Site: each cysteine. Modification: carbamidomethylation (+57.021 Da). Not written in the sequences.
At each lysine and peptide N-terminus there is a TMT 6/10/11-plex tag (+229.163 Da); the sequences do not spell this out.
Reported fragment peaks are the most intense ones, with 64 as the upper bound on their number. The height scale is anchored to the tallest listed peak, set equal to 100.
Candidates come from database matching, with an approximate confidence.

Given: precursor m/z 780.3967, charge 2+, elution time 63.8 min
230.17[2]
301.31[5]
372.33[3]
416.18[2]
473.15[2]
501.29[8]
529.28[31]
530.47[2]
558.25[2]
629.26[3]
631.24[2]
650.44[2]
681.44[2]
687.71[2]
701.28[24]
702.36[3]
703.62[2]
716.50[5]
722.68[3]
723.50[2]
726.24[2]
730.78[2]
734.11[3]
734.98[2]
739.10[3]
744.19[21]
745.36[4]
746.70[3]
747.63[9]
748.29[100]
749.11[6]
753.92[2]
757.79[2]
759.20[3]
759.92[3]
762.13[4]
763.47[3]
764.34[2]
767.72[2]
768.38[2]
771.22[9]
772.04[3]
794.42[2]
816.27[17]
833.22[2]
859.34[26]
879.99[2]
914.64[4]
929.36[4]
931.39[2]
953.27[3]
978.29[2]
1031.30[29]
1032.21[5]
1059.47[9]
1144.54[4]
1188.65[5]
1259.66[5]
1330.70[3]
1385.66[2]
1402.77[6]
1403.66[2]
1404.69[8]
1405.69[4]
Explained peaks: y4 (416.18), y5 +L (529.28), y7 +GD (701.28), y8 +D (816.27), y9 +D (931.39), y11 +GA (1059.47), y12 +E (1188.65), y13 +A (1259.66), b1 +A (301.31), b2 +A (372.33), b3 +E (501.29), b4 +G (558.25), b5 +A (629.26), b6 +D (744.19), b7 +D (859.34), b9 +GD (1031.30), b10 +L (1144.54), b13 +VAA (1385.66), a3 (473.15), precursor-H2O²⁺ (771.22), y5+i (530.47), y7+i (702.36), b6+i (745.36), b9+i (1032.21)
ID: AAEGADDGDLVAAR - very high
Mods: only the fixed ones
Chemical formula: C61[13C]4H107N18[15N]O25
Calculated monoisotopic mass: 1558.7790 Da
Precursor error: -0.1 ppm
Bonds covered: 10 of 13
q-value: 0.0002

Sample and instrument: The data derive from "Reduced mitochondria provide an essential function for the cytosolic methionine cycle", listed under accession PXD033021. Sampled organism(s): Paratrimastix pyriformis. The sample: material: cells; tmt channels: differential centrifugation subcellular fractions (LOPIT). Protein cleavage by trypsin. Mass spectrometer: Orbitrap Fusion. Fragmentation method: CID. Expect fragment mass errors of up to 0.5 m/z.